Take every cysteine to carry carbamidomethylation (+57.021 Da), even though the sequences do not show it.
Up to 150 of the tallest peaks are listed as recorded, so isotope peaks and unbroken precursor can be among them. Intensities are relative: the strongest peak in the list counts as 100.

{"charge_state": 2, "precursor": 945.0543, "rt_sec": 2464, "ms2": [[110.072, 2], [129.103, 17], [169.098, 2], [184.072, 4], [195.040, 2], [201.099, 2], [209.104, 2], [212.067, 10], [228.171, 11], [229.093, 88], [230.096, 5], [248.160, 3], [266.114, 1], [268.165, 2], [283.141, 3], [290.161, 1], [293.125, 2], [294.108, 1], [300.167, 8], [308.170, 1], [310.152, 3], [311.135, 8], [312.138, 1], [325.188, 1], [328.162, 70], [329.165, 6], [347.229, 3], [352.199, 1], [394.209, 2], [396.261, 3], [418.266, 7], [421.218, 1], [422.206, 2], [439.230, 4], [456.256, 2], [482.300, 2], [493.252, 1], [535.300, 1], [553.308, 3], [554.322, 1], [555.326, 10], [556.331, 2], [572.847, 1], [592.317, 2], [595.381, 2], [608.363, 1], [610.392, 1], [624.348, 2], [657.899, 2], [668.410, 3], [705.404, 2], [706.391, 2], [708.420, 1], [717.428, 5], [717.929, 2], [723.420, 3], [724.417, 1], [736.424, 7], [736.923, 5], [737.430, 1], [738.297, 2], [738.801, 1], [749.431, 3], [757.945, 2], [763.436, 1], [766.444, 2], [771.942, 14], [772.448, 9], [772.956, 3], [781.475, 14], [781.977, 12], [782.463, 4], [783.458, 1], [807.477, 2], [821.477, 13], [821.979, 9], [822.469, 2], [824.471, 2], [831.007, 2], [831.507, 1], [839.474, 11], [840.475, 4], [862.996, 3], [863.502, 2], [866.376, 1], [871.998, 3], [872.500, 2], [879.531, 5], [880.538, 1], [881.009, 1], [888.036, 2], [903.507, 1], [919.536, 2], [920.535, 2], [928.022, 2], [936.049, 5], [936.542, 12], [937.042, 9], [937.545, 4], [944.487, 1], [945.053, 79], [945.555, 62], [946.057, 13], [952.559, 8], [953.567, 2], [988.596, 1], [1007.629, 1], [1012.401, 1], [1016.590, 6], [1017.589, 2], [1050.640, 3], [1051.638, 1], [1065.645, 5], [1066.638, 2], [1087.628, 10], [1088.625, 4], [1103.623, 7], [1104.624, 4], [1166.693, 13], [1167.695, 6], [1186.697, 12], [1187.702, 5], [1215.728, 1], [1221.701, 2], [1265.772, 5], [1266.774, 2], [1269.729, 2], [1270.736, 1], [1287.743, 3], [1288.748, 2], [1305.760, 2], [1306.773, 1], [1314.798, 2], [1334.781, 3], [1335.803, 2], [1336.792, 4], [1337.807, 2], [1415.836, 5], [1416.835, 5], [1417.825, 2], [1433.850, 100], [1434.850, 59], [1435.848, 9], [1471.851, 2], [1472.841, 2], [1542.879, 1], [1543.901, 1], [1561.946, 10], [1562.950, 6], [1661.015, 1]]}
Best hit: NNVKPAVTLLGNIHAVTK [0.99]
Mods: none
Monoisotopic mass: 1888.0894 Da
Error: +2.4 ppm
Intensity explained: 85%
Residues whose order the peaks leave open: G11-N12
Matched peaks:
110.072	imm(H)
129.103	y1-H2O
169.098	int PA
201.099	a2
209.104	int HA
212.067	b2-NH3
228.171	int VK
229.093	b2
230.096	b2 isotope
248.160	y2
268.165	int PAV
300.167	a3
308.170	int HAV
310.152	b3-H2O
311.135	b3-NH3
312.138	b3-NH3 isotope
328.162	b3
329.165	b3 isotope
347.229	y3
396.261	int VKPA
418.266	y4
439.230	b4-NH3
456.256	b4
482.300	int PAVTL
535.300	b5-H2O
553.308	b5
555.326	y5
556.331	y5 isotope
595.381	int PAVTLL
624.348	b6
668.410	y6
705.404	b7-H2O
706.391	b7-NH3
708.420	y14-H2O++
717.428	y14++
717.929	y14++ isotope
723.420	b7
724.417	b7 isotope
736.424	b14++
736.923	b14++ isotope
737.430	b14++ 2nd isotope
763.436	b15-NH3++
771.942	b15++
772.448	b15++ isotope
772.956	b15++ 2nd isotope
781.475	y15++
781.977	y15++ isotope
821.477	b16++
821.979	b16++ isotope
824.471	b8
831.007	y16++
831.507	y16++ isotope
839.474	y8
840.475	y8 isotope
862.996	b17-H2O++
863.502	b17-H2O++ isotope
871.998	b17++
872.500	b17++ isotope
888.036	y17++
919.536	b9-H2O
920.535	b9-H2O isotope
936.049	parent-H2O++
936.542	parent-NH3++
937.042	parent-NH3++ isotope
937.545	parent-NH3++ 2nd isotope
945.053	parent++
945.555	parent++ isotope
946.057	parent++ 2nd isotope
952.559	y9
953.567	y9 isotope
1050.640	b10
1051.638	b10 isotope
1065.645	y10
1166.693	y11
1167.695	y11 isotope
1221.701	b12
1334.781	b13
1336.792	y13
1337.807	y13 isotope
1415.836	y14-H2O
1416.835	y14-NH3
1433.850	y14
1434.850	y14 isotope
1435.848	y14 2nd isotope
1471.851	b14
1542.879	b15
1561.946	y15
1562.950	y15 isotope
1661.015	y16

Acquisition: The analysed material came from Homo sapiens. Fragmentation by HCD.